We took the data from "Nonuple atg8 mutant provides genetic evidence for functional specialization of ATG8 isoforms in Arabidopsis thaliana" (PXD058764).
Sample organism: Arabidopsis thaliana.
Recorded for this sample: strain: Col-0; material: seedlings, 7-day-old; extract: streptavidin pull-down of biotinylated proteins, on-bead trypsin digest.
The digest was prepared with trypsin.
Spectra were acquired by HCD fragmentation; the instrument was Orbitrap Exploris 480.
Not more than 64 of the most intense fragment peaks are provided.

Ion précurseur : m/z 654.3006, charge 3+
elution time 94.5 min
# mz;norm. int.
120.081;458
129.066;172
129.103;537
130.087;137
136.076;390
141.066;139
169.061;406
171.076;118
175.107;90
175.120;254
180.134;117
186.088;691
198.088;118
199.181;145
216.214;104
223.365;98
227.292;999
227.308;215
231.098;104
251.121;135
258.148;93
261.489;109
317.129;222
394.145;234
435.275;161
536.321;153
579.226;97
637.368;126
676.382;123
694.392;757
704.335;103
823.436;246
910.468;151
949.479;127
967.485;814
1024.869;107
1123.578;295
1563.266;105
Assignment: GQMFDMQGVGSEGTTFLR, 0.99
Molecular formula: C83H129N23O28S2 | Precursor error: -1.0 ppm | Explained intensity: 56% | Bond coverage: 12 of 17 | Measured neutral mass: 1959.880 Da
Annotation: 967.485 y9, 694.392 y6, 186.088 b2, 120.081 imm F, 169.061 b2-NH3, 1123.578 y11, 175.120 y1, 823.436 y7, 394.145 internal MFD, 317.129 b3, 435.275 y3, 536.321 y4, 910.468 y8, 949.479 y9-H2O, 637.368 y5, 676.382 y6-H2O, 579.226 b5